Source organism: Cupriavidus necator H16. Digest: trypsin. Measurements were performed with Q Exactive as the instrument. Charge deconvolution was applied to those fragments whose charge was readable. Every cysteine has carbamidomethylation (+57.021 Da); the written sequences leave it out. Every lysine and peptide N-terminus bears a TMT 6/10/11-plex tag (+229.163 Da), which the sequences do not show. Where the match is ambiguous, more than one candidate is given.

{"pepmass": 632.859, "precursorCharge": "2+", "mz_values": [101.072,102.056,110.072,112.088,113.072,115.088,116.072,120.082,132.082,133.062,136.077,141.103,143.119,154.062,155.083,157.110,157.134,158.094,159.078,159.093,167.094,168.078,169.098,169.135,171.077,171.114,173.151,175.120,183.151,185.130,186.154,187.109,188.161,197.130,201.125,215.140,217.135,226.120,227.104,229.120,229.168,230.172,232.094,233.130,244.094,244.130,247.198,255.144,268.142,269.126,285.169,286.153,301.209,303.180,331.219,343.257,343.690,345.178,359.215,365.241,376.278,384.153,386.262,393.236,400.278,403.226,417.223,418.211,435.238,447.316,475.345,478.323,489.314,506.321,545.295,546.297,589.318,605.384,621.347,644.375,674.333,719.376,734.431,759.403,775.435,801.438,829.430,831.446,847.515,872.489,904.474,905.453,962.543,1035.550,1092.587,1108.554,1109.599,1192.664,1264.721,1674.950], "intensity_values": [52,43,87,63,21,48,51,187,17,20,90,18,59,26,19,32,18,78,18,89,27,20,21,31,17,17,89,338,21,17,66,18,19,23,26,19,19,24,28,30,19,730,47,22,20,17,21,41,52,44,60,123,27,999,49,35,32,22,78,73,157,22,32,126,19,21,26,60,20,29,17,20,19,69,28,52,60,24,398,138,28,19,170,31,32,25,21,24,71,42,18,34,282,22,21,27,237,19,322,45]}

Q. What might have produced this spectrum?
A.
1) YLDLLDQR (confidence 99%)

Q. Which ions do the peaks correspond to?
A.
| m/z | ion |
|---|---|
| 303.180 | y(2) |
| 230.172 | cleaved tag |
| 621.347 | b(3) |
| 175.120 | y(1) |
| 1264.721 | precursor |
| 962.543 | b(6) |
| 734.431 | b(4) |
| 644.375 | y(5) |
| 393.236 | b(1) |
| 286.153 | y(2)-NH3 |
| 136.077 | Imm-Y |
| 158.094 | y(1)-NH3 |
| 365.241 | a(1) |
| 847.515 | b(5) |
| 506.321 | b(2) |
| 112.088 | Imm-R-NH3 |
| 285.169 | y(2)-H2O |
| 418.211 | y(3) |
| 101.072 | Imm-Q |
| 872.489 | y(7) |
| 157.110 | y(1)-H2O |
| 759.403 | y(6) |
| 229.120 | internal-LD |
| 201.125 | internal-LD-CO |
| 478.323 | a(2) |
| 244.094 | internal-DQ |

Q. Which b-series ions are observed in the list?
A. b1, b2, b3, b4, b5 and b6.